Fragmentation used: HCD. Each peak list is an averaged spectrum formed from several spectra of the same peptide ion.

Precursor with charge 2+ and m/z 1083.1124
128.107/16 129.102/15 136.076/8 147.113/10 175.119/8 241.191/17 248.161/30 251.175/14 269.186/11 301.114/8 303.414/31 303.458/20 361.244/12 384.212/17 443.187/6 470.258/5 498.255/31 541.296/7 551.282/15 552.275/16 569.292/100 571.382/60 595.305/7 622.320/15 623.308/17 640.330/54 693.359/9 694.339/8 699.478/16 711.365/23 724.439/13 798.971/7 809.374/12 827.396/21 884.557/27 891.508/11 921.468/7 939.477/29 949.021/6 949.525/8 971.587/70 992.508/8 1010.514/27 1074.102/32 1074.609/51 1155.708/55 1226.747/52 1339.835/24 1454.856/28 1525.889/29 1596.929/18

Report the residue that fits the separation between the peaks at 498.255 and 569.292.
The residue matching the gap of 71.037 is alanine (A), residue mass 71.037.

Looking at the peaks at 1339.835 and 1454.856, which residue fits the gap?
With a residue mass of 115.027, aspartate (D) matches the gap of 115.021.

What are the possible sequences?
(+42.01)-LLDNAAADLAAISGQKPLITK (prob. 0.99)

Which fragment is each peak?
ion	m/z
b(5)	569.29
y(9)	971.59
y(5)	571.38
y(11)	1155.71
b(6)	640.33
y(12)	1226.75
prec-H2O^2 13C	1074.61
prec-H2O^2	1074.10
b(4)	498.26
y(2)	248.16
b(9)	939.48
y(15)	1525.89
y(14)	1454.86
y(8)	884.56
b(10)	1010.51
y(13)	1339.84
b(7)	711.37
y(16)	1596.93
b(6)-NH3	623.31
b(3)	384.21
a(2)	241.19
a(1)	128.11
y(6)	699.48
y(1)-H2O	129.10
b(5)-H2O	551.28
b(6)-H2O	622.32
b(2)-H2O	251.18
y(3)	361.24
b(8)-NH3	809.37
b(2)	269.19
y(18)^2	891.51
y(1)	147.11
b(7)-H2O	693.36
b(7)-NH3	694.34
b(10)-H2O	992.51
y(19)^2 13C	949.53
int. DNA	301.11
b(9)-H2O	921.47
a(5)	541.30
y(16)^2	798.97
y(19)^2	949.02
a(4)	470.26